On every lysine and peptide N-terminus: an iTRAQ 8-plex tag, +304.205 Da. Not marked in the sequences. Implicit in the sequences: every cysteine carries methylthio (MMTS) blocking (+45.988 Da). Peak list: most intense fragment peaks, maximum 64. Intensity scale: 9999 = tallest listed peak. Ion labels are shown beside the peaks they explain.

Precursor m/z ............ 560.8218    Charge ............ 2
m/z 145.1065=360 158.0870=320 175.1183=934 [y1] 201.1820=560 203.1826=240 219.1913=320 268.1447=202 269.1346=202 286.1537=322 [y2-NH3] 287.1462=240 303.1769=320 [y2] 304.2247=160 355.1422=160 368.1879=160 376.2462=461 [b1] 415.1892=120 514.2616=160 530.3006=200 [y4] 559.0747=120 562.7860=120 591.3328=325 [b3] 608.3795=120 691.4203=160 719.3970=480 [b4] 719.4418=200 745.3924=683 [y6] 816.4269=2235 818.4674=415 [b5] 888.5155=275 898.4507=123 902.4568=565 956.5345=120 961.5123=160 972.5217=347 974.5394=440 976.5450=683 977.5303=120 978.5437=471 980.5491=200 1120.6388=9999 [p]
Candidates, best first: {"ASQQVQR": "near certain"}
Modifications: only the fixed ones
Monoisotopic mass: 1119.6303 Da
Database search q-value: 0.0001
Source protein: Adenylosuccinate lyase (ADSL, P30566)
Protein positions: 453-459
Organism: Homo sapiens
Precursor neutral mass: 1119.629 Da

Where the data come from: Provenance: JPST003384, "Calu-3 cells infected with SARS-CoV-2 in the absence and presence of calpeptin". Sample source (organism): Homo sapiens. The digest was prepared with trypsin. Acquisition instrument: TripleTOF 5600.